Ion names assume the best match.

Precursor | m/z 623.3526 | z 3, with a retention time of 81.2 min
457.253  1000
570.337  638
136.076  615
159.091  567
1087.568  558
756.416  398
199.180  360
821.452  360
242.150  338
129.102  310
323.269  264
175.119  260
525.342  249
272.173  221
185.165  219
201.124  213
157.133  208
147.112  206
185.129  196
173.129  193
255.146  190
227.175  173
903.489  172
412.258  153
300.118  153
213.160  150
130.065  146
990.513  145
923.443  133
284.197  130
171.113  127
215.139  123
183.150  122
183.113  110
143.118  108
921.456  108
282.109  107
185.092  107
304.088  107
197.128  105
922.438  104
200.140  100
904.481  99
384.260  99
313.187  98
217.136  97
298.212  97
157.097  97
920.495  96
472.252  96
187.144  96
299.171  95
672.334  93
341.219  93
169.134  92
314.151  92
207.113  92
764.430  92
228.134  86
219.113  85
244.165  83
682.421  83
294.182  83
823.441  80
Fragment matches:
- y1, 175.12
- y2, 272.17
- y4, 457.25
- y5, 570.34
- y6, 756.42
- y7, 903.49
- y8, 990.51
- y9, 1087.57
- y13++, 764.43
- b3, 242.15
- b4, 341.22
- b5, 412.26
- b6, 525.34
- y2-NH3, 255.15
- a5, 384.26
- internal GI-CO, 143.12
- internal PS-CO, 157.10
- internal AL-CO, 157.13
- internal GI, 171.11
- internal PS, 185.09
- internal AL, 185.13
- internal IV-CO, 185.17
- internal LI-CO, 199.18
- internal IV, 213.16
- internal LI, 227.18
- internal IVA, 284.20
- internal ALI, 298.21
- internal LGQ, 299.17
- Imm-W, 159.09
Peptide call: AGIVALIE(me)PSFWLGQPR, probable
Modified residues: methylation on E8; Theoretical neutral mass: 1867.0356 Da; Precursor error: +0.2 ppm; Share of listed intensity explained: 59%; Bonds covered: 12 of 16; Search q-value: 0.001; Neutral mass: 1867.036 Da; Order taken from the database: A1-I3, I7-E8, G14-Q15

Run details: The sample under study is from Maribacter sp. MAR_2009_72. Experimental condition: strain: MAR_2009_72 (DSM 29384); material: cells; medium: HaHa_100V with 0.3 g/L casamino acids; treatment: galactose; dose: 2 g/L; time: harvest at OD600 0.25. The digest was prepared with trypsin. Instrument: Q Exactive HF; fragmentation: HCD.